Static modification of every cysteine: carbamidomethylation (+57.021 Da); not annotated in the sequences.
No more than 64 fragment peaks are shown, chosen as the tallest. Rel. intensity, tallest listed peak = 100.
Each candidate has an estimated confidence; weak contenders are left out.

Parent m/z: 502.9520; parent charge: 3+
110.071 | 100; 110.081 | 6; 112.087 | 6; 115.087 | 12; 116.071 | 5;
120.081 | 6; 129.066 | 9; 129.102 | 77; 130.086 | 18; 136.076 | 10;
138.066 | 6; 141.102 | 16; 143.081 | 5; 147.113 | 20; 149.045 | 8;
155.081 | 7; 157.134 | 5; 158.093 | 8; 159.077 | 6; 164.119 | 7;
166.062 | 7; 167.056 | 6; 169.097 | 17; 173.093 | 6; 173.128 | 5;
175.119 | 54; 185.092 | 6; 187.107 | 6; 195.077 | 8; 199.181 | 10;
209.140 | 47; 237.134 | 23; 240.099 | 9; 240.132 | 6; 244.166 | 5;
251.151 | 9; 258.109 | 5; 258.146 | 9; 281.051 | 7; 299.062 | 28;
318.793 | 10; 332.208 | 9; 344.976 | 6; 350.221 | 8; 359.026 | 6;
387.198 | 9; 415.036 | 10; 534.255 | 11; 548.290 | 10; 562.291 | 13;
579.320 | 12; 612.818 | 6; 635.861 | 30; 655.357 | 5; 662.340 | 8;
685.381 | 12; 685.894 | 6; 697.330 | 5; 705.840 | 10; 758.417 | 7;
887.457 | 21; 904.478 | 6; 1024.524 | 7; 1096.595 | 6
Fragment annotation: y1 +R 175.119, y3 +PD 387.198, y9²⁺ 579.320, y10²⁺ +L 635.861, b2 +HV 237.134, b3 +L 350.221, y1-NH3 158.093, y5-H2O 662.340, y7-NH3 904.478, b3-H2O 332.208, a2 209.140, Imm-H 110.071, Imm-R-NH3 112.087
Possible sequences:
1) HVLHVQLHRPDR (prob. 90%)
Chemical formula: C66H107N25O16
Calculated monoisotopic mass: 1505.8328 Da
Error: +0.9 ppm
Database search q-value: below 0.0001
Protein's organism: Oryctolagus cuniculus

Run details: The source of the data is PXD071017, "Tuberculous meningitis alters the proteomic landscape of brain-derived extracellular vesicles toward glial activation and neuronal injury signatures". Derived from Oryctolagus cuniculus. Brain-derived extracellular vesicles were isolated from young rabbits with tuberculous meningitis (Mycobacterium tuberculosis infection) and from age-matched uninfected controls. Label-free proteomics compared the EV protein content between infected and uninfected animals, with 5 animals per group. Conditions of this sample: material: brain-derived extracellular vesicles. The protease used was trypsin. Instrument: Orbitrap Exploris 240.